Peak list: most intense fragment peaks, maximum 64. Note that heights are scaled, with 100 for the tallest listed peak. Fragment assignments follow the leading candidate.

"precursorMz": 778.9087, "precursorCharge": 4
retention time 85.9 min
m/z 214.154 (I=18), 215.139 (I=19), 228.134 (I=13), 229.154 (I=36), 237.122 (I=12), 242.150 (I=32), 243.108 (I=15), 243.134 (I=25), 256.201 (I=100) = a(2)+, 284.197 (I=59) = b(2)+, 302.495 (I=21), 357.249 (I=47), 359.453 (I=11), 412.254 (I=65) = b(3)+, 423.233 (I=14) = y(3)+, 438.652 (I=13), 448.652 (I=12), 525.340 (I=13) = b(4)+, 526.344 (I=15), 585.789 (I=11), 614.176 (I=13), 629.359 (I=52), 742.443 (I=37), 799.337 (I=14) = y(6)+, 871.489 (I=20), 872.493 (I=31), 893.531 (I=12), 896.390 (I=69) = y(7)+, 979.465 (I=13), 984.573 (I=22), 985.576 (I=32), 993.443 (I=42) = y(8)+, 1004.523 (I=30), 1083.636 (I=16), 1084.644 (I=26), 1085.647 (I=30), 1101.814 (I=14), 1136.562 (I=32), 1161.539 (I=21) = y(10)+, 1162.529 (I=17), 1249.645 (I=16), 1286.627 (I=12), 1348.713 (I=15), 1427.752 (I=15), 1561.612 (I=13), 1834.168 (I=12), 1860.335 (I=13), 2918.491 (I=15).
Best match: [+57.0215]-LLQLPLGFLYVHHTYVPAPPC[+57.0215]TDFTR (0.40); else other (0.60)

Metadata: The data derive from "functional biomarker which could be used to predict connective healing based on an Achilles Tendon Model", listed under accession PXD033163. Sample from Homo sapiens. Sample conditions: material: Achilles tendon biopsy; clinical group: acute Achilles tendon rupture; method: C18 nanoLC, Q Exactive HF, data-dependent HCD. Protein digestion was performed with trypsin. The fragmentation method was HCD.